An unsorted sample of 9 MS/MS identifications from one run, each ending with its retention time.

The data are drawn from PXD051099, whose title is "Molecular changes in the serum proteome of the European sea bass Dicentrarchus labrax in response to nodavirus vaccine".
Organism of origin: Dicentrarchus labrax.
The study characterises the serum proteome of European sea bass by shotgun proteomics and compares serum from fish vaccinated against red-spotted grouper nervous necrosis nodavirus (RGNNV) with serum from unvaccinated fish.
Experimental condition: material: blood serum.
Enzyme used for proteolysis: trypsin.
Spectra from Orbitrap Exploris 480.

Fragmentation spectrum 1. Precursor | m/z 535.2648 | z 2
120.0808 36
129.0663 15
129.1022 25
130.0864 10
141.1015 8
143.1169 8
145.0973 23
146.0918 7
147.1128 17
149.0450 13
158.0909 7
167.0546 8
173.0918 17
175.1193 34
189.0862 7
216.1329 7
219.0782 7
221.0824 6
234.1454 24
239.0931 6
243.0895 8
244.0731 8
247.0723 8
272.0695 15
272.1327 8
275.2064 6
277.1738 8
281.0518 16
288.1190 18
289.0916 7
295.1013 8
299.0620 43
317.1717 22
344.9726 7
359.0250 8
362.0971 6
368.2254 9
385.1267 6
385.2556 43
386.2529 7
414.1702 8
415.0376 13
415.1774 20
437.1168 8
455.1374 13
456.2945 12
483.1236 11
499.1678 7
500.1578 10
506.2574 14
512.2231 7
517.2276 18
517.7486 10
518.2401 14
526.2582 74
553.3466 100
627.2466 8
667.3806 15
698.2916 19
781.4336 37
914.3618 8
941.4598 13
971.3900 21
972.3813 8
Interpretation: QC[+57.0215]NNPAPLR [99%]
Peak identities: y1 (175.1193); y3 (385.2556); y4 (456.2945); y5 (553.3466); y5^2+ (277.1738); y6 (667.3806); y7 (781.4336); y8 (941.4598); b2 (289.0916); y1-NH3 (158.0909); y3-NH3 (368.2254); b2-NH3 (272.0695); b3-H2O (385.1267); b4-H2O (499.1678); b4-NH3 (500.1578); precursor-H2O^2+ (526.2582)
Eluted at 20.3 min

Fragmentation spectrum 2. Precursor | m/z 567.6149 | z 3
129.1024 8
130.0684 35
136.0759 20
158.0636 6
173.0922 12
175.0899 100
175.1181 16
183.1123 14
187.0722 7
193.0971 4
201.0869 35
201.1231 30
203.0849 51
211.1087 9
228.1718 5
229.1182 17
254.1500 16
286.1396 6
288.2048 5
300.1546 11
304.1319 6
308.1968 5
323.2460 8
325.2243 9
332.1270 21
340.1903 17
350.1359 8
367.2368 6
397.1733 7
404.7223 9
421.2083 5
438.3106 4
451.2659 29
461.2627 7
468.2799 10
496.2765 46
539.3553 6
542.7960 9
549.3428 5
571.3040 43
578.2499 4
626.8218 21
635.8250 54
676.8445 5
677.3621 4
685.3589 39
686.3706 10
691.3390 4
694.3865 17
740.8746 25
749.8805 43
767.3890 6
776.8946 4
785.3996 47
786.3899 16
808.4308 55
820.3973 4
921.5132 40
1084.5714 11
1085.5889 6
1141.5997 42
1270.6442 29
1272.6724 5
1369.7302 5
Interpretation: MAEVEGYINKDYLR [99%]
Peak identities: y1 (175.1181); y2 (288.2048); y3 (451.2659); y5 (694.3865); y6 (808.4308); y6^2+ (404.7223); y7 (921.5132); y7^2+ (461.2627); y8 (1084.5714); y8^2+ (542.7960); y9 (1141.5997); y9^2+ (571.3040); y10 (1270.6442); y10^2+ (635.8250); y11^2+ (685.3589); y12^2+ (749.8805); y13^2+ (785.3996); b2 (203.0849); b3 (332.1270); y5-NH3 (677.3621); y10-H2O^2+ (626.8218); y11-NH3^2+ (676.8445); y12-H2O^2+ (740.8746); a2 (175.0899); a3 (304.1319); internal AE-CO (173.0922); internal EG (187.0722); internal AE (201.0869); internal EV-CO (201.1231); internal EV-H2O (211.1087); internal EV (229.1182); internal VEG (286.1396); internal AEV (300.1546); internal EGY (350.1359); imm. Y (136.0759)
Eluted at 55.0 min

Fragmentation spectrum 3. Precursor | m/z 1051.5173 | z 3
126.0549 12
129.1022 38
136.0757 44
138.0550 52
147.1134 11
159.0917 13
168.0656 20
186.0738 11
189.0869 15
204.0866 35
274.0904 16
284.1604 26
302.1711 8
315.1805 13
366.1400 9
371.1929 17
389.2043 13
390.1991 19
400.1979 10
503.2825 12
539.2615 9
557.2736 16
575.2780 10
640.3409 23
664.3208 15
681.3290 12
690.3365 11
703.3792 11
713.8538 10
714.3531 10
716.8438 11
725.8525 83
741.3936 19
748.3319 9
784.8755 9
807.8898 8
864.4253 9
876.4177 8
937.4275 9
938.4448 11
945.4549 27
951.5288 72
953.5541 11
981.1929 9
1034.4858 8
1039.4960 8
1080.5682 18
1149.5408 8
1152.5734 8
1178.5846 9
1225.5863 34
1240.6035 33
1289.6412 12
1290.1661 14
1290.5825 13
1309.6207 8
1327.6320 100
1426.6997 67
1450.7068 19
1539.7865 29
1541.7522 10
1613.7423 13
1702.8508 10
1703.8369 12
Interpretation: TSISWKPYSQSNAYLVSC[+57.0215]EPLTHLNEK [99%]
Peak identities: y1 (147.1134); y3 (390.1991); y4 (503.2825); y5 (640.3409); y6 (741.3936); y8 (951.5288); y9 (1080.5682); y10 (1240.6035); y11 (1327.6320); y11^2+ (664.3208); y12 (1426.6997); y12^2+ (713.8538); y13 (1539.7865); y14 (1702.8508); y21^2+ (1225.5863); y22^2+ (1289.6412); b2 (189.0869); b3 (302.1711); b4 (389.2043); b5 (575.2780); b6 (703.3792); b10 (1178.5846); b12^2+ (690.3365); b13 (1450.7068); b13^2+ (725.8525); y1-H2O (129.1022); y11-H2O (1309.6207); b3-H2O (284.1604); b5-H2O (557.2736); b12-H2O^2+ (681.3290); b13-H2O^2+ (716.8438); internal WK (315.1805); imm. Y (136.0757); imm. W (159.0917); y12^2+ M+1 (714.3531)
Eluted at 67.6 min

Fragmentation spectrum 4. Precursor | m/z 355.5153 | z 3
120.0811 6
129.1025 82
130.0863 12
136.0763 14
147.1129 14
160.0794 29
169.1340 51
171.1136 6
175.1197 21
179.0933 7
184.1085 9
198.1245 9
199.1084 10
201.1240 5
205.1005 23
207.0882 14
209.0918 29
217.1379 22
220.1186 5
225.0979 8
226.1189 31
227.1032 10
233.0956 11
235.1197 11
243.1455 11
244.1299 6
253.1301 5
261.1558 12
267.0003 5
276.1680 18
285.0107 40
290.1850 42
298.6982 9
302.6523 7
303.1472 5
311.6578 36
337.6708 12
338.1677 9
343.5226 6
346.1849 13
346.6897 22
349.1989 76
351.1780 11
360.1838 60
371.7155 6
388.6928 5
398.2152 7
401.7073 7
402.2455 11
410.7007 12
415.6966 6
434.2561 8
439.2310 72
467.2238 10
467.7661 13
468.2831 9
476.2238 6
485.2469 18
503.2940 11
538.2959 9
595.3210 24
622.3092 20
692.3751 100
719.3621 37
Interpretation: LMTPHSHNK [99%]
Peak identities: y1 (147.1129); y2 (261.1558); y3 (398.2152); y4 (485.2469); y5 (622.3092); y5^2+ (311.6578); y6 (719.3621); y6^2+ (360.1838); y7^2+ (410.7007); y8^2+ (476.2238); b3 (346.1849); y1-H2O (129.1025); y1-NH3 (130.0863); y2-NH3 (244.1299); y5-H2O^2+ (302.6523); y5-NH3^2+ (303.1472); y6-H2O^2+ (351.1780); y7-H2O^2+ (401.7073); y8-H2O^2+ (467.2238); a2 (217.1379)
Probable co-eluting peptide: KNKPGVYTR (3+, m/z 354.87): y1 (175.1197); b2 (243.1455); y2 (276.1680); y3 (439.2310); y4 (538.2959); y5 (595.3210); y6 (692.3751)
Eluted at 13.1 min

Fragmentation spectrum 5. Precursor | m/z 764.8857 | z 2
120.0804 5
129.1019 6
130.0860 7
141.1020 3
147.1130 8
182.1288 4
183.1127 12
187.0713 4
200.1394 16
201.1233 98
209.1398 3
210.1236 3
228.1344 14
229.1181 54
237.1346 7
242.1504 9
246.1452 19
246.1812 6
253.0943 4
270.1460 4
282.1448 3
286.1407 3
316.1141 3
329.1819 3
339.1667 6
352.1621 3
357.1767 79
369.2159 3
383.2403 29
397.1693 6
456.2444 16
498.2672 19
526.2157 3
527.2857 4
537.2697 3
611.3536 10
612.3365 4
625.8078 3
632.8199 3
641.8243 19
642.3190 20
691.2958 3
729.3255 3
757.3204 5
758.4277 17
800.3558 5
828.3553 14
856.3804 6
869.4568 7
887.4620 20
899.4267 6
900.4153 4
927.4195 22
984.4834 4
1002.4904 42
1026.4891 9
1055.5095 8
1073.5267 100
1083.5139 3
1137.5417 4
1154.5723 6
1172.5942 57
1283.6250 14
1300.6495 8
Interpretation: DLQVADEFLDHVK [99%]
Peak identities: y1 (147.1130); y2 (246.1812); y3 (383.2403); y4 (498.2672); y5 (611.3536); y7 (887.4620); y8 (1002.4904); y9 (1073.5267); y9^2+ (537.2697); y10 (1172.5942); y11 (1300.6495); b2 (229.1181); b3 (357.1767); b4 (456.2444); b5 (527.2857); y1-H2O (129.1019); y1-NH3 (130.0860); y7-H2O (869.4568); y8-H2O (984.4834); y9-H2O (1055.5095); y11-NH3 (1283.6250); y11-H2O^2+ (641.8243); b3-H2O (339.1667); b8-H2O (900.4153); a2 (201.1233); a3 (329.1819); internal AD (187.0713); internal QV-CO (200.1394); internal HV-CO (209.1398); internal QV (228.1344); internal HV (237.1346); internal LQ (242.1504); internal DH (253.0943); internal VAD (286.1407); internal ADE (316.1141); internal DHV (352.1621); imm. F (120.0804)
Eluted at 78.0 min

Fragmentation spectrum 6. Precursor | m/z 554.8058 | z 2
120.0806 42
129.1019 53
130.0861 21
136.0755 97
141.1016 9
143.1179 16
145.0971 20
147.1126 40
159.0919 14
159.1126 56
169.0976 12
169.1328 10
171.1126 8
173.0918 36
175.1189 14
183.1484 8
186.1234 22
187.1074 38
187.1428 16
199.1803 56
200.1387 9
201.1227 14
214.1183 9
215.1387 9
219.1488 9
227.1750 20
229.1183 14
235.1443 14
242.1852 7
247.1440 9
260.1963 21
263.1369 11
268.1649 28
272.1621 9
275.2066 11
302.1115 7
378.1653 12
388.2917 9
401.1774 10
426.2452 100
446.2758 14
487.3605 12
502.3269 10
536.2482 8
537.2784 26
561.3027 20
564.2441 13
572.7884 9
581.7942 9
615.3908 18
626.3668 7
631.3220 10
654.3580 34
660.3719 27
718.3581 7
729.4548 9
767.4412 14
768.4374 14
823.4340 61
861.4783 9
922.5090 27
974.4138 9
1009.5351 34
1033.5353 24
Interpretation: VSVYVDWIK [99%]
Peak identities: y1 (147.1126); y2 (260.1963); y3 (446.2758); y4 (561.3027); y5 (660.3719); y6 (823.4340); y7 (922.5090); y8 (1009.5351); b2 (187.1074); y1-H2O (129.1019); y1-NH3 (130.0861); y2-H2O (242.1852); b2-H2O (169.0976); b3-H2O (268.1649); a2 (159.1126); internal YVD (378.1653); internal YVDW (564.2441); imm. Y (136.0755); imm. W (159.0919)
Eluted at 71.4 min

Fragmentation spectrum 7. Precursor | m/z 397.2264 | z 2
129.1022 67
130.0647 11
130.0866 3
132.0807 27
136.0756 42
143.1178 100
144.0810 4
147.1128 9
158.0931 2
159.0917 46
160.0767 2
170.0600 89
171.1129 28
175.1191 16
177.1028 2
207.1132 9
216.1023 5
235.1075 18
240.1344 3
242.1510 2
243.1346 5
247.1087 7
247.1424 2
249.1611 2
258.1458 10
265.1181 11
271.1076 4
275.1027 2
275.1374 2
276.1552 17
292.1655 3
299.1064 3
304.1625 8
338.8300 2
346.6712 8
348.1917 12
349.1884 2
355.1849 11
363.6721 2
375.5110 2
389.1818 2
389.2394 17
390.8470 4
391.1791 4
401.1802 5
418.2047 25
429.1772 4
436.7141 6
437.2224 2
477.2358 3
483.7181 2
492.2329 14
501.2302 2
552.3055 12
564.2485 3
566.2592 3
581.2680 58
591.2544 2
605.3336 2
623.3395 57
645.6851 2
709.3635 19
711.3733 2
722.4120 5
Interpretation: AVAYLEK [99%]
Peak identities: y1 (147.1128); y2 (276.1552); y3 (389.2394); y4 (552.3055); y5 (623.3395); y6 (722.4120); b2 (171.1129); b3 (242.1510); y1-H2O (129.1022); y1-NH3 (130.0866); y2-H2O (258.1458); y5-H2O (605.3336); a2 (143.1178); internal AYL (348.1917); internal AYLE (477.2358); imm. Y (136.0756)
Eluted at 27.2 min

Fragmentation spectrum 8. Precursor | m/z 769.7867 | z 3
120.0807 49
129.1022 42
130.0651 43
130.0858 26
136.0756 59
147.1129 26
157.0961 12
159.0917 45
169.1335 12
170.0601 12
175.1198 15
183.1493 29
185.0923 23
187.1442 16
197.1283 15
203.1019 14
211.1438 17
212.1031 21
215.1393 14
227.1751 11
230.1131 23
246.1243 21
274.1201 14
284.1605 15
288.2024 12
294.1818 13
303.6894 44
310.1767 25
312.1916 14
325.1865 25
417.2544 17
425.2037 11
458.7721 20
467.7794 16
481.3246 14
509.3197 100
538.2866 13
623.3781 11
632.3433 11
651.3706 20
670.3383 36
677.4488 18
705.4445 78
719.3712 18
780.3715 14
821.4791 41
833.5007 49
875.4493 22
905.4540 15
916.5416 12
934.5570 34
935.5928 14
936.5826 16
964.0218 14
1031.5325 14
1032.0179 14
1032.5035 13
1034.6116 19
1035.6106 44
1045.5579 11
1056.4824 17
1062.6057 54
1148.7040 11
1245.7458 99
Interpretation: RPAAIPVQTQPLTLGILLDYK [99%]
Peak identities: y1 (147.1129); y2 (310.1767); y3 (425.2037); y4 (538.2866); y5 (651.3706); y7 (821.4791); y9 (1035.6106); y10 (1148.7040); y11 (1245.7458); y11^2+ (623.3781); b5 (509.3197); b6^2+ (303.6894); b7 (705.4445); b8 (833.5007); b8^2+ (417.2544); b9 (934.5570); b9^2+ (467.7794); b10 (1062.6057); y1-H2O (129.1022); y1-NH3 (130.0858); b9-H2O (916.5416); b9-H2O^2+ (458.7721); a5 (481.3246); a7 (677.4488); a10 (1034.6116); internal PV-CO (169.1335); internal IP-CO (183.1493); internal LT-CO (187.1442); internal PV (197.1283); internal IP (211.1438); internal QT-H2O (212.1031); internal LT (215.1393); internal IL (227.1751); internal QT (230.1131); internal PLT-H2O (294.1818); internal PLT (312.1916); internal PVQ (325.1865); imm. Y (136.0756)
Eluted at 88.5 min

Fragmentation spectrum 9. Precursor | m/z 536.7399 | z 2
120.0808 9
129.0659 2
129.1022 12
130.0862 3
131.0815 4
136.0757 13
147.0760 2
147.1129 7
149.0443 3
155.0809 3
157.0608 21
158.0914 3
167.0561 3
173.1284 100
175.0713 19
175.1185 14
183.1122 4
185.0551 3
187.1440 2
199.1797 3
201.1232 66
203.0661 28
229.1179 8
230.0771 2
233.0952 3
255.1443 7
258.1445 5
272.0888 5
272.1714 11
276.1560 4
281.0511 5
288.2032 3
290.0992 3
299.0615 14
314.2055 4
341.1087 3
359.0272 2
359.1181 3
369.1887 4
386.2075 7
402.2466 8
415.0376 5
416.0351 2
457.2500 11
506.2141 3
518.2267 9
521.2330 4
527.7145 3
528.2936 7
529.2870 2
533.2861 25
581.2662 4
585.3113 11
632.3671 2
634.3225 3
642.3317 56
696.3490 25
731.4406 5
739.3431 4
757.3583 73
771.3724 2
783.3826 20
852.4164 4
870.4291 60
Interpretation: SDSSYMNIR [99%]
Peak identities: y1 (175.1185); y2 (288.2032); y3 (402.2466); y4 (533.2861); y5 (696.3490); y6 (783.3826); b2 (203.0661); b3 (290.0992); y1-NH3 (158.0914); b2-H2O (185.0551); b3-H2O (272.0888); b4-H2O (359.1181); a2 (175.0713); imm. Y (136.0757)
Eluted at 34.8 min